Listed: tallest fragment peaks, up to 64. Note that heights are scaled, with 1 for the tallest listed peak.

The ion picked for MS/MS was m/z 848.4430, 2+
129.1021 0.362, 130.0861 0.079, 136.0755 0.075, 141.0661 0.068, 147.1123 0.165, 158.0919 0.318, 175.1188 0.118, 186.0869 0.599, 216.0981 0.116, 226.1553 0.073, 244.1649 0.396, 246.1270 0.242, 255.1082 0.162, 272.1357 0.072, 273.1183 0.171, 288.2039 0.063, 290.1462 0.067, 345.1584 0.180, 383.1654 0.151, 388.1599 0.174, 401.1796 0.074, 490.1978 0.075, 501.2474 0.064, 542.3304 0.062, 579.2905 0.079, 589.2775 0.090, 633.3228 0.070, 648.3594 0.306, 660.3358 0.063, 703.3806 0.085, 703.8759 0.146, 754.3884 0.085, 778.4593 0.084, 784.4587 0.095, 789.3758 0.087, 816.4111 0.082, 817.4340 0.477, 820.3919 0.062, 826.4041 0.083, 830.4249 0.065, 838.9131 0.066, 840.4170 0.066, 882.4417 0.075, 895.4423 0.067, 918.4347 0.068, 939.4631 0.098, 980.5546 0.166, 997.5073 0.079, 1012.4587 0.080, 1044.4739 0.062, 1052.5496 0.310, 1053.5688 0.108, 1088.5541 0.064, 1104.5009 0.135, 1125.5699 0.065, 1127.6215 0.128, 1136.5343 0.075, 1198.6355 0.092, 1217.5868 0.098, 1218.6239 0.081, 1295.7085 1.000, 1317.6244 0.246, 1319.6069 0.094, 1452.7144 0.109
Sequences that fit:
#1 NASQPAFTTHVQGLPK (almost certain)
Modifications: none
Precursor error: -1.5 ppm
Intensity explained: 53%
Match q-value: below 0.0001
Order not fixed by the main ion series: N1-A2, P5-A6, H10-V11, Q12-L14
Peak assignments: 147.1123 -> y1, 244.1649 -> y2, 542.3304 -> y5, 778.4593 -> y7, 980.5546 -> y9, 1127.6215 -> y10, 1295.7085 -> y12, 648.3594 -> y12^2, 186.0869 -> b2, 273.1183 -> b3, 401.1796 -> b4, 918.4347 -> b9, 1452.7144 -> b14, 129.1021 -> y1-18, 130.0861 -> y1-17, 226.1553 -> y2-18, 703.3806 -> y13-18^2, 703.8759 -> y13-17^2, 255.1082 -> b3-18, 383.1654 -> b4-18, 1136.5343 -> b11-18, 158.0919 -> a2, 216.0981 -> int(SQ)

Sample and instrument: Material from Nasonia vitripennis was analysed. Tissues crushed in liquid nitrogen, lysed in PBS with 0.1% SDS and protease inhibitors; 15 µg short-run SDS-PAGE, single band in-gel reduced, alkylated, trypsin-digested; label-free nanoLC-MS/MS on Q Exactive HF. Protease for the digest: trypsin. For these measurements the instrument was Q Exactive HF.